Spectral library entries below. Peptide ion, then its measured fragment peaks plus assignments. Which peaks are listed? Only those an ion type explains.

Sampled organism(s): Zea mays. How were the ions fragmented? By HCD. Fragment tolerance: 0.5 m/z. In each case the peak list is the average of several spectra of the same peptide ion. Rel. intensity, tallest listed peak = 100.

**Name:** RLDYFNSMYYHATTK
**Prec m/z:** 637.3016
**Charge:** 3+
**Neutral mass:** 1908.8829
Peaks
120.16:24.0% (immonium F)
129.10:35.3% (y1-H2O or a1)
136.10:100.0% (immonium Y)
147.03:29.5% (y1)
175.15:13.0% (y3++)
248.20:19.0% (y2)
279.24:14.2% (y5++)
349.12:35.8% (y3)
360.81:13.9% (y6++)
385.23:69.0% (b3)
386.29:23.5% (b3 M+1)
402.24:13.6% (y4-H2O)
420.29:35.1% (y4)
442.39:20.8% (y7++)
539.37:17.6% (y5-H2O)
548.37:78.2% (b4)
549.41:35.7% (b4 M+1)
557.31:46.9% (y5)
667.42:21.6% (a5)
677.41:14.1% (b5-H2O or b10++)
695.46:68.5% (b5)
720.45:49.6% (y6)
781.70:13.7% (b12++)
792.44:18.5% (b6-NH3)
809.47:57.2% (b6)
883.52:59.3% (y7)
896.46:62.9% (b7)
1027.43:20.7% (b8)
END
Estimated confidence: confident, 99%